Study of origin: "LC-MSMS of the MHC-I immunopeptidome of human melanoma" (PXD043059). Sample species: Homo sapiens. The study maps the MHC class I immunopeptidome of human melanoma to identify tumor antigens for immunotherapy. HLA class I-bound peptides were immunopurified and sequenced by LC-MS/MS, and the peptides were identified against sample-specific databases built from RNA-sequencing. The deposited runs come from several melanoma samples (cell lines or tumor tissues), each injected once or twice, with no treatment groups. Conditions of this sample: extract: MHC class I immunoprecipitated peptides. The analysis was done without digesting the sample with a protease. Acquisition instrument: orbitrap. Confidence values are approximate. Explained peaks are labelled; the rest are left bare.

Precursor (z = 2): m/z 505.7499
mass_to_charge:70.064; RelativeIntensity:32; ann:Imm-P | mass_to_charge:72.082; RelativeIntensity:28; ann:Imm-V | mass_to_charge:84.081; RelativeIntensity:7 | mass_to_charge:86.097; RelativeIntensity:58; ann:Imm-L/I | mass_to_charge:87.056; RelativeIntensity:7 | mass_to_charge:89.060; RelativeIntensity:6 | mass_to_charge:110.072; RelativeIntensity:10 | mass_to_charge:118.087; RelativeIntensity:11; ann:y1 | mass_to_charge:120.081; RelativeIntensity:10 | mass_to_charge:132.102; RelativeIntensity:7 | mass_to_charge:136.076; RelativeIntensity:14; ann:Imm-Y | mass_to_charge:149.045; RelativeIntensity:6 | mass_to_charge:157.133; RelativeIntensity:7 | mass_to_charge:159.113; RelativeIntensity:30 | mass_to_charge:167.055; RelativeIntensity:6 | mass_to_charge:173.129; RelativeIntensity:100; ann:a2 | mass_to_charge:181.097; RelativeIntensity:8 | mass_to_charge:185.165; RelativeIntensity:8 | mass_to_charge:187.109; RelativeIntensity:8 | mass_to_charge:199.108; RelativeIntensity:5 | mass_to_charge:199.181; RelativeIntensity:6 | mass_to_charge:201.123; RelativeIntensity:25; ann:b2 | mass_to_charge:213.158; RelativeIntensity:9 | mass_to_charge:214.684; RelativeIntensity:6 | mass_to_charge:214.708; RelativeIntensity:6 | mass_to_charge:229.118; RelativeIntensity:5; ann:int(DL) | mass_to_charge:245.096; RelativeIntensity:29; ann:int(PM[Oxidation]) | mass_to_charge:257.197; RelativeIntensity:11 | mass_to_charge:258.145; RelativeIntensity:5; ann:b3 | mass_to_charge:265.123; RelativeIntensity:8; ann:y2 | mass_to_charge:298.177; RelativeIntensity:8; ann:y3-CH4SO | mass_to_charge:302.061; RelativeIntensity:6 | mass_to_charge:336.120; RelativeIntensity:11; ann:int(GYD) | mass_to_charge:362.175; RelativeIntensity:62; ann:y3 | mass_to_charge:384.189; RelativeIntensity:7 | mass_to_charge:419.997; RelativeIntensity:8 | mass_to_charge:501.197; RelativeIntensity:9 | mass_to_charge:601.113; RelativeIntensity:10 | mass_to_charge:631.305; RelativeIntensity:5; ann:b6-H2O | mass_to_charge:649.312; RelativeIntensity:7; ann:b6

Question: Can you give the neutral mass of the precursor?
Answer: 1009.485 Da; that is (m/z − 1.00728) times 2.

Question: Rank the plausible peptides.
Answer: SLGYDLPM[Oxidation]V (prob. 98%)

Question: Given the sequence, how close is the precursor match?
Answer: The calculated m/z is 505.7468, so the error is +6.1 ppm.

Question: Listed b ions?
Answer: b2, b3 and b6.